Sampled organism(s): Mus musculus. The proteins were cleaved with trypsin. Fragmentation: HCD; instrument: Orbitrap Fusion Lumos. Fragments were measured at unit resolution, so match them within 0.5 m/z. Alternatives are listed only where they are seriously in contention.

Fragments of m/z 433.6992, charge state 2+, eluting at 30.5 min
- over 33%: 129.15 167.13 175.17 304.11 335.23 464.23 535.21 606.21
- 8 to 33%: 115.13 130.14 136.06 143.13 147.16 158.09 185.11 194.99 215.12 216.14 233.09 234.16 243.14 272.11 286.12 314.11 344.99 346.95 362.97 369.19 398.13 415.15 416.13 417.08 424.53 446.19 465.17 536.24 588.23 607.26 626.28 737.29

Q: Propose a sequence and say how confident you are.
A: EMAAETSK
Posterior probability: 0.99

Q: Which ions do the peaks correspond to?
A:
129.15	y1-18
147.16	y1
233.09	a2
234.16	y2
243.14	b2-18
304.11	a3
314.11	b3-18
335.23	y3
369.19	y7(2+)
446.19	y4-18
464.23	y4
465.17	y4+i
535.21	y5
536.24	y5+i
606.21	y6
607.26	y6+i
737.29	y7